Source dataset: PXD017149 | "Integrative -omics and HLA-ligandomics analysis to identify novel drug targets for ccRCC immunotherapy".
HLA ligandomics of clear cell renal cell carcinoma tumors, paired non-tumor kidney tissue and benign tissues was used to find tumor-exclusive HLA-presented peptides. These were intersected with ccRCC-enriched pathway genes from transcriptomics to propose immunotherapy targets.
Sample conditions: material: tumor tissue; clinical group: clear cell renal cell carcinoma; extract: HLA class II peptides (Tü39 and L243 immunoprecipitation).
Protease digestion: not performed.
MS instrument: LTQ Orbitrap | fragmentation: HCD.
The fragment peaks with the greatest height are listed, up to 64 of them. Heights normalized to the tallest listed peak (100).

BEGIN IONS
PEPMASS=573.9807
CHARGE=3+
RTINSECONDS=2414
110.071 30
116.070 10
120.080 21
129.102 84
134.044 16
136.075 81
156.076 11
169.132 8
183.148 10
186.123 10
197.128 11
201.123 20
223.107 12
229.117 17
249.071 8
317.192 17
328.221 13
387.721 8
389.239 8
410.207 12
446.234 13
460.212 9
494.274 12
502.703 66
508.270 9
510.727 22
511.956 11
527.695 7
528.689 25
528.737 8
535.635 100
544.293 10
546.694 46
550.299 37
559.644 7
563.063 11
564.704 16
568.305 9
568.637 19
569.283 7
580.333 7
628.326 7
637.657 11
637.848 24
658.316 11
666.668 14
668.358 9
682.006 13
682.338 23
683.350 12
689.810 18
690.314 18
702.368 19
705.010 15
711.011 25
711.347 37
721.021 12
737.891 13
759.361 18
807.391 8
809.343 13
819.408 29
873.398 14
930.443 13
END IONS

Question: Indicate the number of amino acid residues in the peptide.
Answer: A total of 15 residues.

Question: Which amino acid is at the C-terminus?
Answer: A (alanine).

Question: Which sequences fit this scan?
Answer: DLRHLRAVPTDEARA
Match probability: 99%

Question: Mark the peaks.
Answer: immonium H at 110.071, a2 at 201.123, b2 at 229.117, y3 at 317.192, b6-NH3^2 at 387.721, y4 at 446.234, y14^3 at 535.635, precursor-NH3^3 at 568.305, b10^2 at 580.333, b11^2 at 637.848, y12^2 at 668.358, b12^2 at 702.368, b13^2 at 737.891, y7 at 759.361